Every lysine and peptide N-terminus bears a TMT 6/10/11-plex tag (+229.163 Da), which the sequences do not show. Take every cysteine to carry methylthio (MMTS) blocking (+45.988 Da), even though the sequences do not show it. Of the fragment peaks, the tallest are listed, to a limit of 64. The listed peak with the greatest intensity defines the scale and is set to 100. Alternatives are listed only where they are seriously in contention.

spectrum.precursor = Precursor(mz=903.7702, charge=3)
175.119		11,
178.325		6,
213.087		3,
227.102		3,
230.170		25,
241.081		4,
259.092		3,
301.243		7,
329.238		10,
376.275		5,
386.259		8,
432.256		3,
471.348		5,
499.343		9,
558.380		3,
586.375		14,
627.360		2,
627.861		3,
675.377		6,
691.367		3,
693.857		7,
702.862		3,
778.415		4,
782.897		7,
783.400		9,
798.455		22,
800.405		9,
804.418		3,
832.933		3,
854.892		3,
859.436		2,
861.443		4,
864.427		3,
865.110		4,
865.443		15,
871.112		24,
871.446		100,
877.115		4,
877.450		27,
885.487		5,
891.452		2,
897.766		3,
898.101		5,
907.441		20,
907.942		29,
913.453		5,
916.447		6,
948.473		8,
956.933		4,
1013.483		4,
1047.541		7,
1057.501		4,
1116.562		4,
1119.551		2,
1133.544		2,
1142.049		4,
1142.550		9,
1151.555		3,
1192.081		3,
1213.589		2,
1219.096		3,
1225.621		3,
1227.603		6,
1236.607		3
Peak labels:
907.942 → y19-H3PO4(2+) isotope
230.170 → intact tag
871.112 → prec-H3PO4(3+)
798.455 → b6
907.441 → y19-H3PO4(2+)
586.375 → b4
175.119 → y1
329.238 → b1
1142.550 → y24-H3PO4(2+) isotope
499.343 → b3
783.400 → b14-H3PO4(2+) isotope
948.473 → y10
386.259 → b2
301.243 → a1
1047.541 → y11
782.897 → b14-H3PO4(2+)
693.857 → y14-H3PO4(2+)
675.377 → y7
898.101 → prec-NH3(3+)
471.348 → a3
885.487 → b7
1116.562 → y12-H3PO4
1142.049 → y24-H3PO4(2+)
1013.483 → y21-H3PO4(2+)
558.380 → a4
432.256 → y4
804.418 → y8
1225.621 → b11
897.766 → prec-H2O(3+)
691.367 → b12(2+)
891.452 → y9
Potential peptides:
1. VGLSPDSPAGDRNS(+79.97)VGSEGSVGSIR (99%)
Modifications: phosphorylation on S14
Elemental formula: C105[13C]4H183N33[15N]O44P
Calculated monoisotopic mass: 2708.2970 Da
Intensity explained: 52%
Bond coverage: 15 of 24
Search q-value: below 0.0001
Taxon: Mus musculus
Precursor neutral mass: 2708.289 Da

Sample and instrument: The sample was obtained from Mus musculus. The sample: strain: C57BL/6J; material: quadriceps muscle; extract: TiO2 phosphopeptide enrichment (acetyl-lysine flow-through); sex: female; mixed groups: young, aged, aged + Corylin, pooled reference. Proteolysis was carried out with trypsin. Measured on Orbitrap Fusion Lumos.